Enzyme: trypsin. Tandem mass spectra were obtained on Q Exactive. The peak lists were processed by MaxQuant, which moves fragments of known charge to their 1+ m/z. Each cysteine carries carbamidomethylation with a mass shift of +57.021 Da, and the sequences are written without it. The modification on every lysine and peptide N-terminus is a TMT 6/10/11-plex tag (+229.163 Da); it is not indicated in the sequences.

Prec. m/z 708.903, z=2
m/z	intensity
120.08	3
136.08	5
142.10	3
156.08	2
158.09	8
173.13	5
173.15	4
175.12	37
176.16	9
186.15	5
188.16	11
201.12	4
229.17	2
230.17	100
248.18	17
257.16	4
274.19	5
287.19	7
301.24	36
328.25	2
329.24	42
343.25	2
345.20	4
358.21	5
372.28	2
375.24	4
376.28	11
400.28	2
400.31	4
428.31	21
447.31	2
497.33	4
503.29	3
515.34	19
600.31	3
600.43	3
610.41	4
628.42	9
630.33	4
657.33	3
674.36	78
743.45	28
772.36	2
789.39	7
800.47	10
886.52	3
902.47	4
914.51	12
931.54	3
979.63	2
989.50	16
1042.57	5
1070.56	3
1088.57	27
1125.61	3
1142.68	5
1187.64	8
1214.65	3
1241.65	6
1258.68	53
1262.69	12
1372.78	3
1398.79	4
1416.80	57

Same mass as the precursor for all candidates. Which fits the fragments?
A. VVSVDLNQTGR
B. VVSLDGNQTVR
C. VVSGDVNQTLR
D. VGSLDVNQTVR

Candidate B, VVSLDGNQTVR. For the b and y ions, the match counts are 7 for A, 17 for B, 7 for C and 9 for D.

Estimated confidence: very strong
Peak labels: 175.12 = y1; 274.19 = y2; 375.24 = y3; 503.29 = y4; 674.36 = y6; 789.39 = y7; 902.47 = y8; 989.50 = y9; 1088.57 = y10; 329.24 = b1; 428.31 = b2; 515.34 = b3; 628.42 = b4; 743.45 = b5; 800.47 = b6; 914.51 = b7; 1042.57 = b8; 158.09 = y1-17; 257.16 = y2-17; 358.21 = y3-17; 600.31 = y5-17; 657.33 = y6-17; 772.36 = y7-17; 1070.56 = y10-18; 497.33 = b3-18; 610.41 = b4-18; 1125.61 = b9-18; 301.24 = a1; 400.31 = a2; 600.43 = a4; 886.52 = a7; 1416.80 = prec; 173.13 = int SL-28; 201.12 = int SL; 230.17 = cleaved tag